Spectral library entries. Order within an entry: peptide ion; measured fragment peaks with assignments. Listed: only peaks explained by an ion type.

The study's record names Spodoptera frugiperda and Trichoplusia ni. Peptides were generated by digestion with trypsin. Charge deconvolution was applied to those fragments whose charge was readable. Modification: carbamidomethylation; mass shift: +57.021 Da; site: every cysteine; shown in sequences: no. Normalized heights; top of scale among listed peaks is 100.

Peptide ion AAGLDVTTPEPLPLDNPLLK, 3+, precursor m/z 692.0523
	115.087 (7) = a2
	129.102 (14) = y1-H2O
	130.086 (10) = y1-NH3
	143.082 (8) = b2
	143.118 (4) = GL-CO internal
	147.113 (14) = y1
	171.113 (4) = GL internal
	183.149 (39) = PL-CO internal
	199.108 (8) = TP internal
	200.102 (10) = b3
	201.123 (4) = VT internal
	211.144 (17) = PL internal
	227.102 (19) = PE internal
	260.197 (6) = y2
	286.140 (6) = GLD internal
	300.156 (6) = TTP internal
	324.155 (8) = PEP internal
	325.187 (4) = NPL internal
	326.170 (6) = PLD internal
	328.151 (9) = TPE internal
	357.176 (5) = AGLD internal
	410.205 (3) = b5-H2O
	428.211 (7) = b5
	440.213 (15) = PLDN internal
	470.333 (16) = y4
	527.283 (8) = b6
	537.262 (4) = PLDNP internal
	584.378 (11) = y5
	610.319 (4) = b7-H2O
	628.329 (3) = b7
	650.348 (9) = PLPLDN internal
	699.402 (16) = y6
	711.366 (11) = b8-H2O
	729.378 (9) = b8
	812.491 (12) = y7
	909.541 (100) = y8
	937.461 (3) = b10-H2O
	955.480 (7) = b10
	1119.674 (11) = y10
Match probability: 0.99

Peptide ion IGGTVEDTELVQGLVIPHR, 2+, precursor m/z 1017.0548
	171.113 (4) = b2
	175.119 (29) = y1
	189.087 (10) = DT-CO internal
	198.087 (4) = GGT-H2O internal
	199.072 (5) = DT-H2O internal
	201.124 (4) = TV internal
	211.144 (4) = IP internal
	216.098 (5) = GGT internal
	217.082 (13) = DT internal
	228.134 (5) = b3
	229.119 (4) = VE internal
	235.119 (5) = PH internal
	311.172 (18) = b4-H2O
	315.166 (11) = GGTV internal
	329.182 (7) = b4
	330.164 (8) = TVE internal
	392.204 (12) = y3-NH3
	409.231 (100) = y3
	522.315 (23) = y4
	621.383 (10) = y5
	734.465 (4) = y6
	791.489 (26) = y7
	884.395 (4) = b9-H2O
	919.547 (32) = y8
	1131.702 (21) = y10
	1260.743 (13) = y11
	1361.794 (15) = y12
	1476.819 (17) = y13
	1605.860 (20) = y14
Match probability: 0.99

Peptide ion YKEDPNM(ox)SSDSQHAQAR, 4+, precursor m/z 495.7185
	110.072 (55) = Imm-H
	136.076 (79) = Imm-Y
	157.060 (4) = SS-H2O internal
	175.071 (3) = SS internal
	175.119 (18) = y1
	203.067 (6) = SD internal
	212.102 (10) = PN internal
	235.073 (3) = M(ox)S internal
	246.156 (6) = y2
	347.177 (3) = y6-NH3 2+
	355.159 (3) = KED-H2O internal
	373.170 (11) = KED internal
	374.214 (21) = y3
	390.198 (4) = y7-H2O 2+
	445.251 (64) = y4
	456.719 (15) = y8 2+
	518.226 (4) = b4-H2O
	534.743 (10) = y10-H2O 2+
	536.234 (26) = b4
	582.311 (100) = y5
	710.370 (5) = y6
	747.330 (7) = b6
	797.402 (28) = y7
	912.434 (7) = y8
	999.458 (28) = y9
	1086.487 (34) = y10
Match probability: 0.98